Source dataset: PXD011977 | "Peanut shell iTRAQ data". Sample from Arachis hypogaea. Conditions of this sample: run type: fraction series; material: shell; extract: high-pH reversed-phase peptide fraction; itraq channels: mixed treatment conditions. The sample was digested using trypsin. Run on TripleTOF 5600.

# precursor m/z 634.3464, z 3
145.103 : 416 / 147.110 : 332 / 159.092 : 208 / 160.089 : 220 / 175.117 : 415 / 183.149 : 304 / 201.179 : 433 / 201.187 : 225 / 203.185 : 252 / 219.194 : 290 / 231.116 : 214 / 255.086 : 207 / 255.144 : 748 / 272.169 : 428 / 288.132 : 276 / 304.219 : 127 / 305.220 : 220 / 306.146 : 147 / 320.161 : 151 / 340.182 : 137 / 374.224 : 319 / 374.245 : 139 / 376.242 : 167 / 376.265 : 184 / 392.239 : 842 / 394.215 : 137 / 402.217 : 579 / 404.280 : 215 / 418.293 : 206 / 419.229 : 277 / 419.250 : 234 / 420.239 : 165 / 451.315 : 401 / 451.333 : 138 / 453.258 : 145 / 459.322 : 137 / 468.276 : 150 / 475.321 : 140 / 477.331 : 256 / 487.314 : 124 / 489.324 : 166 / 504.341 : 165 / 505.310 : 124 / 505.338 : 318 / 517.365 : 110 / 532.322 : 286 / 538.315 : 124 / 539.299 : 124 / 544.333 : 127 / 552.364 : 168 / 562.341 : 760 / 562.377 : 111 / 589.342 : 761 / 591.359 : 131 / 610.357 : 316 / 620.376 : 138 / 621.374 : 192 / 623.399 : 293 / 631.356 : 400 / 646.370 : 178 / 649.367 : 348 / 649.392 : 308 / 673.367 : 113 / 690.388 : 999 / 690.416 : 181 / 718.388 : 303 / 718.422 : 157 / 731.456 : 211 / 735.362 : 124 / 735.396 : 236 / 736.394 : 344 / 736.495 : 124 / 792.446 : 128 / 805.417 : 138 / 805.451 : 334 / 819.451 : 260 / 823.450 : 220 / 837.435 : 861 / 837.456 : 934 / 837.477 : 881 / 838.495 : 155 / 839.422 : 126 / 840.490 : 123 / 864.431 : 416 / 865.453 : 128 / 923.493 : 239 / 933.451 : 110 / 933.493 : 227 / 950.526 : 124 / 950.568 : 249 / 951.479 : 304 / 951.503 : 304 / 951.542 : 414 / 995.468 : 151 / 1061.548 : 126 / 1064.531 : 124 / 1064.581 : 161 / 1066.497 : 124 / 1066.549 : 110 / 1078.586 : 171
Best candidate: (itraq8)-SLGSSSQIFTGIFPR, probability 99%
Chemical formula: C79[13C]7H137N22[15N]O25
Monoisotopic mass: 1900.0361 Da
Protein: Alpha-mannosidase (Ahy_A06g029472, A0A445CTG4)
Measured neutral mass: 1900.017 Da
Residues whose order the peaks leave open: I12-F13
Annotated peaks: 175.12 [y1]; 272.17 [y2]; 532.32 [y4]; 589.34 [y5]; 690.39 [y6]; 837.46 [y7]; 419.23 [y7^2+]; 950.53 [y8]; 1078.59 [y9]; 392.24 [b1]; 505.34 [b2]; 562.34 [b3]; 649.39 [b4]; 823.45 [b6]; 951.50 [b7]; 1064.58 [b8]; 255.14 [y2-NH3]; 402.22 [y3-NH3]; 673.37 [y6-NH3]; 819.45 [y7-H2O]; 487.31 [b2-H2O]; 544.33 [b3-H2O]; 631.36 [b4-H2O]; 718.39 [b5-H2O]; 805.45 [b6-H2O]; 933.49 [b7-H2O]; 477.33 [a2]